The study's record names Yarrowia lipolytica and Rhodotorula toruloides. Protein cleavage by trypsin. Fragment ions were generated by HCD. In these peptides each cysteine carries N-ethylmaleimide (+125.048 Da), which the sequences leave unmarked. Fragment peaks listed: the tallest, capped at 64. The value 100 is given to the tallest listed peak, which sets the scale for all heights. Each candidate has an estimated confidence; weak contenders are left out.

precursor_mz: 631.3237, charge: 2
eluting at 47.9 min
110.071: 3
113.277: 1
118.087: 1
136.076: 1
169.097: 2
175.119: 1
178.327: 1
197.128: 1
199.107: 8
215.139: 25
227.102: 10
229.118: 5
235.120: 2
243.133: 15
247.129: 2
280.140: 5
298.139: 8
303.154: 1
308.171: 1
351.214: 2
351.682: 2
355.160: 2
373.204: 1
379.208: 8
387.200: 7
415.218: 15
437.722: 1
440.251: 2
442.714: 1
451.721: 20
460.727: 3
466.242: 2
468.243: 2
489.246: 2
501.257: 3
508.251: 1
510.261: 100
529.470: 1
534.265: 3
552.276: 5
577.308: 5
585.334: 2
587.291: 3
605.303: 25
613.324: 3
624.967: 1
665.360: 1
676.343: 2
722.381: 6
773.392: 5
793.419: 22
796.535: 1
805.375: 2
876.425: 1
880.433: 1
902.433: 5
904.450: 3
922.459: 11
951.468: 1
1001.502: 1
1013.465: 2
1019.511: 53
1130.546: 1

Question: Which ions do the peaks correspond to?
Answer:
| m/z | ion |
|---|---|
| 118.087 | y1 +V |
| 247.129 | y2 +E |
| 415.218 | y4 +PA |
| 552.276 | y5 +H |
| 665.360 | y6 +I |
| 722.381 | y7 +G |
| 793.419 | y8 +A |
| 922.459 | y9 +E |
| 1019.511 | y10 +P |
| 510.261 | y10^2 |
| 243.133 | b2 +LE |
| 229.118 | y2-H2O |
| 534.265 | y5-H2O |
| 904.450 | y9-H2O |
| 1001.502 | y10-H2O |
| 501.257 | y10-H2O^2 |
| 1130.546 | y11-H2O |
| 215.139 | a2 |
| 169.097 | PA internal |
| 199.107 | EP-CO internal |
| 227.102 | EP internal |
| 235.120 | HP internal |
| 298.139 | PEA internal |
| 308.171 | GIH internal |
| 355.160 | PEAG internal |
| 379.208 | AGIH internal |
| 468.243 | PEAGI internal |
| 605.303 | PEAGIH internal |
| 110.071 | immonium H |

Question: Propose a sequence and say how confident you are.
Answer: LEPEAGIHPAEV (0.99)

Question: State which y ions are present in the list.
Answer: y1, y2, y4, y5, y6, y7, y8, y9 and y10.

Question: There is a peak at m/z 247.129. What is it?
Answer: The ion y2 accounts for m/z 247.129: the last 2 residues (EV), charge 1+.